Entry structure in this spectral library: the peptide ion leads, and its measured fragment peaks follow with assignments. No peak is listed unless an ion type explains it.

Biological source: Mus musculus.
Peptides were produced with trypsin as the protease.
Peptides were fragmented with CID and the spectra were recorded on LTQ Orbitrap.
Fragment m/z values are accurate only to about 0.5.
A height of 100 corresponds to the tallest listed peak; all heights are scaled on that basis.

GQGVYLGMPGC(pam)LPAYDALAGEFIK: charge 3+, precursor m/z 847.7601
593.36 -> I=67 "y5+"
594.29 -> I=16 "y5+ isotope"
618.39 -> I=10 "b6+"
648.01 -> I=64 "y12++"
664.43 -> I=27 "y6+"
777.37 -> I=16 "y7+"
778.43 -> I=10 "y7+ isotope"
791.68 -> I=56 "y14++"
806.51 -> I=59 "b8+"
807.48 -> I=27 "b8+ isotope"
868.81 -> I=100 "y16++"
883.29 -> I=41 "b17++"
939.74 -> I=19 "b18++"
962.71 -> I=12 "y18++"
963.58 -> I=19 "y9+"
975.25 -> I=59 "b19++"
1068.31 -> I=10 "b21++"
1100.83 -> I=13 "y20++"
1126.66 -> I=11 "y10+"
1134.60 -> I=16 "b11+"
1247.64 -> I=31 "b12+"
1248.59 -> I=18 "b12+ isotope"
1294.75 -> I=25 "y12+"
1295.80 -> I=11 "y12+ isotope"
Estimated probability: 85%